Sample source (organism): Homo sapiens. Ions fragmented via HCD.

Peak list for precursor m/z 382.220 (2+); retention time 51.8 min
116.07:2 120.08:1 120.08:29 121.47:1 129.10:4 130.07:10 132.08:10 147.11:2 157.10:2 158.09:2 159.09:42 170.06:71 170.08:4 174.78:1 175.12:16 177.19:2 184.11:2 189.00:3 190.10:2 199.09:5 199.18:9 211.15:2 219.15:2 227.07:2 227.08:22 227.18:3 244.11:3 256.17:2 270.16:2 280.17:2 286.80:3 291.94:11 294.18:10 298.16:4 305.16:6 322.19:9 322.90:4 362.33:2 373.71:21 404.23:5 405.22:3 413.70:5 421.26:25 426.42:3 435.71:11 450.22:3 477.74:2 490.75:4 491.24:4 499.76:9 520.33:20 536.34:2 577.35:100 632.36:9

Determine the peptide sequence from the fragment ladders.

At charge 2+, a precursor m/z of 382.220 gives a neutral mass of 762.425 Da.

Beginning at water plus a proton (19.018), read the y ions from the C-terminus:
y1 175.12: +156.10 = R
y2 322.19: +147.07 = F
y3 421.26: +99.07 = V
y4 520.33: +99.07 = V
y5 577.35: +57.02 = G
From the last y ion up to MH+: 186.08 = W

matched_peptide = WGVVFR; calculated_mass = 762.418 Da.

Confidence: very strong
Fragment matches: 120.08 = immonium F, 129.10 = int(GV-CO), 157.10 = int(GV), 158.09 = y1-NH3, 159.09 = immonium W, 175.12 = y1, 244.11 = b2, 256.17 = int(GVV), 305.16 = y2-NH3, 322.19 = y2, 373.71 = precursor-NH3++, 404.23 = y3-NH3, 421.26 = y3, 520.33 = y4, 577.35 = y5